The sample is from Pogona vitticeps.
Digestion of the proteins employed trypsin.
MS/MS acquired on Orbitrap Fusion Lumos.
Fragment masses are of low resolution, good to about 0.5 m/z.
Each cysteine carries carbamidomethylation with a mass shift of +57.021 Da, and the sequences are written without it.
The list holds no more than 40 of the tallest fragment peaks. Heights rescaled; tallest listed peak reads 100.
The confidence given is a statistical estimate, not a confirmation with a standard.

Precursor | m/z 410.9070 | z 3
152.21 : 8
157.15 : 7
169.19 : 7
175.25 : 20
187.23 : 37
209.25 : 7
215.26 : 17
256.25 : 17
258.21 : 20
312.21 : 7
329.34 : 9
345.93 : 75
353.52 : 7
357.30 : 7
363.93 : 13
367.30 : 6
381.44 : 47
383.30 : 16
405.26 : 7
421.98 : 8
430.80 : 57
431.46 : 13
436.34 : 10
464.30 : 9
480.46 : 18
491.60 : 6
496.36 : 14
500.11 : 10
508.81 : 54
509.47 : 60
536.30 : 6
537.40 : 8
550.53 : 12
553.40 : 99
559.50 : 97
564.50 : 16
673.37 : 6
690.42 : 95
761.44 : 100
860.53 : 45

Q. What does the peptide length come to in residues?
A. It has 12 residues.

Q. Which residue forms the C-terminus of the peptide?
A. R, that is, arginine.

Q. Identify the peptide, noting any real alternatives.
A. LTGVVAHGLAHR
Posterior probability: 0.99
Alternatives: nothing close

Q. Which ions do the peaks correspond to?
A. 761.44 y7, 553.40 y5, 559.50 y11++, 690.42 y6, 345.93 y6++, 430.80 y8++, 508.81 y10++, 381.44 y7++, 860.53 y8, 187.23 a2, 175.25 y1, 480.46 y9++, 215.26 b2, 383.30 y3, 496.36 y4, 550.53 y11-H2O++, 421.98 y8-H2O++, 312.21 y2, 405.26 prec-H2O+++, 536.30 y5-NH3, 673.37 y6-NH3

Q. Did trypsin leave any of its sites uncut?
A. Missed sites: 0.

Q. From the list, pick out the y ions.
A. y1, y2, y3, y4, y5, y6, y7, y8, y9, y10 and y11.

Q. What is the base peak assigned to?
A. m/z 761.44 is assigned as y7, that is, the last 7 residues (AHGLAHR), charge 1+.